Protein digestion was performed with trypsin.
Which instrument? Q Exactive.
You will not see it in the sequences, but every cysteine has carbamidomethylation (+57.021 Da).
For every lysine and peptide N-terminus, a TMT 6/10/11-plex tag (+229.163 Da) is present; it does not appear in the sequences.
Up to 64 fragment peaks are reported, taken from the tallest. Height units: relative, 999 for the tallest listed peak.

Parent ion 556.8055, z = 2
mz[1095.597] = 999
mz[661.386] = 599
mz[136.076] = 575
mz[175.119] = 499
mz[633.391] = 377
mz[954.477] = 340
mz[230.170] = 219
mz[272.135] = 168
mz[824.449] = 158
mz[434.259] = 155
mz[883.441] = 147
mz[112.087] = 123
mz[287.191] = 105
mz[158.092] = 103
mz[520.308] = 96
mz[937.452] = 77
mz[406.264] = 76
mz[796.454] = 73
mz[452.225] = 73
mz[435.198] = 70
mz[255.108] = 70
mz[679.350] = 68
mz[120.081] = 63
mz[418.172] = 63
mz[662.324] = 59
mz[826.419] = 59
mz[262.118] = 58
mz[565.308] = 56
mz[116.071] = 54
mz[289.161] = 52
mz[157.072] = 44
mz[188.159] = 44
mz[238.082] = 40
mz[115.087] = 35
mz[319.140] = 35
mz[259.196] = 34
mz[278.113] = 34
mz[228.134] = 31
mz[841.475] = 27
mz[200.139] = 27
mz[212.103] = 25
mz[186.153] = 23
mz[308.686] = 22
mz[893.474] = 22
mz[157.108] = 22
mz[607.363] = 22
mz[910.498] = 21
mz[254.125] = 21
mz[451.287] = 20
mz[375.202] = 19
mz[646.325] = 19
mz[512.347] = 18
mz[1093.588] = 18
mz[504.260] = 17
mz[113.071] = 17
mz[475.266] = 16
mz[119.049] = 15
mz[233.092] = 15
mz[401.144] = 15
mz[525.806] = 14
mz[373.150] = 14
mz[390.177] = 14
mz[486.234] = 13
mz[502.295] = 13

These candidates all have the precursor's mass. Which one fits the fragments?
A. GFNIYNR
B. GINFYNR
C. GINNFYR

(A)

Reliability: very strong
Fragment assignments: 112.087 [imm R-NH3]; 120.081 [imm F]; 136.076 [imm Y]; 157.108 [y1-H2O]; 158.092 [y1-NH3]; 175.119 [y1]; 200.139 [internal NI-CO]; 228.134 [internal NI]; 230.170 [intact tag]; 259.196 [a1]; 262.118 [internal FN]; 272.135 [y2-NH3]; 278.113 [internal YN]; 287.191 [b1]; 289.161 [y2]; 375.202 [internal FNI]; 406.264 [a2]; 434.259 [b2]; 435.198 [y3-NH3]; 452.225 [y3]; 520.308 [a3]; 565.308 [y4]; 633.391 [a4]; 661.386 [b4]; 662.324 [y5-NH3]; 679.350 [y5]; 796.454 [a5]; 824.449 [b5]; 826.419 [y6]